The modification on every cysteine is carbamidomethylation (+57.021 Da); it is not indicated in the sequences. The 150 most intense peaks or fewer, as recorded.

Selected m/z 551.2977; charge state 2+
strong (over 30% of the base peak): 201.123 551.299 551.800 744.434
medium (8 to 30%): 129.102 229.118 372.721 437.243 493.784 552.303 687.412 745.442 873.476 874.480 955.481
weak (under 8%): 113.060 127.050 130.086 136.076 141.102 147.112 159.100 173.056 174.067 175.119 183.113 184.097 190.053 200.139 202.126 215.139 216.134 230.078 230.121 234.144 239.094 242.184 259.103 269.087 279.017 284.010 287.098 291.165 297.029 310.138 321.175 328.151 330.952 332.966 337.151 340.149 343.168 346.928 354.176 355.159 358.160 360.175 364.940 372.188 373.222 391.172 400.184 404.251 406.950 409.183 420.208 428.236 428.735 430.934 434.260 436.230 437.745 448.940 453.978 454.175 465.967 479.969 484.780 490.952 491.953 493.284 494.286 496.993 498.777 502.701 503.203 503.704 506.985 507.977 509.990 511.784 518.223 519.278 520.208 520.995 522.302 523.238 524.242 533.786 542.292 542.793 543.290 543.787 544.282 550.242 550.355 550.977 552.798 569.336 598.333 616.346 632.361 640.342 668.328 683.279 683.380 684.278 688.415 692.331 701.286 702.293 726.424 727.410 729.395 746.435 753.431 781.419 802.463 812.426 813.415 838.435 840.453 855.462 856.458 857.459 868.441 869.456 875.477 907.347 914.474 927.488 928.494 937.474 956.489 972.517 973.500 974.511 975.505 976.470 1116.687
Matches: {"EVEKPKQ[Deamidated]DK": "fairly confident, 90%"}
Modifications: deamidation on Q7 | Chemical formula: C47H80N12O18 | Bond coverage: 7 of 8 | Observed mass: 1100.581 Da | Residues the ladder does not order: K6-Q7
What each peak is: 129.10 is y1-H2O; 130.09 is y1-NH3; 147.11 is y1; 201.12 is a2; 202.13 is a2 iso1; 229.12 is b2; 230.12 is b2 iso1; 340.15 is b3-H2O; 358.16 is b3; 372.72 is y6++; 373.22 is y6++ iso1; 428.24 is y7-H2O++; 428.74 is y7-H2O++ iso1; 437.24 is y7++; 437.75 is y7++ iso1; 519.28 is y4; 542.29 is p-H2O++; 542.79 is p-H2O++ iso1; 543.29 is p-H2O++ iso2; 543.79 is p-H2O++ iso3; 551.30 is p++; 551.80 is p++ iso1; 552.30 is p++ iso2; 598.33 is y5-H2O; 616.35 is y5; 726.42 is y6-H2O; 727.41 is y6-NH3; 744.43 is y6; 745.44 is y6 iso1; 840.45 is b7; 855.46 is y7-H2O; 873.48 is y7; 874.48 is y7 iso1; 875.48 is y7 iso2; 927.49 is a8; 928.49 is a8 iso1; 937.47 is b8-H2O; 955.48 is b8; 956.49 is b8 iso1; 972.52 is y8

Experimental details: Origin (species): Homo sapiens. Precursor fragmentation: HCD.